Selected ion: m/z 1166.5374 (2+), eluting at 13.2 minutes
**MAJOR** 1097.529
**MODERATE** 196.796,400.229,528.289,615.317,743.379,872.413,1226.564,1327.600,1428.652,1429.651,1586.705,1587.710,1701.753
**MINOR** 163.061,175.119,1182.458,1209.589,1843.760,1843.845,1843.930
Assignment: TSTSGPTNGTTTEPQEQSQPQR
Reliability: good, 90%
Mods: none
Calculated monoisotopic mass: 2331.0575 Da
Mass error: +1.2 ppm
Explained intensity: 70%
Backbone bonds with an ion: 11 of 21
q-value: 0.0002
From protein: Ubiquitin-like domain-containing protein (SMACR_02556, A0A8S8ZFZ2)
Position in protein: 193-214
Protein's organism: Sordaria macrospora
Neutral mass: 2331.060 Da
Fragment assignments:
1097.529 → y9
400.229 → y3
1226.564 → y10
1428.652 → y12
1586.705 → y14
1327.600 → y11
615.317 → y5
872.413 → y7
743.379 → y6
528.289 → y4
175.119 → y1

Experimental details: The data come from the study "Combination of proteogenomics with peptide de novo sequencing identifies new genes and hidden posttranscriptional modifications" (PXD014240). Sample origin: Sordaria macrospora. The sample: strain: R19027 (wild type); genotype: wild type; genome: PRJNA391581; material: mycelium; time: 7 days; medium: BMM liquid medium; method: trypsin digestion, pH 8. Proteins were digested with trypsin.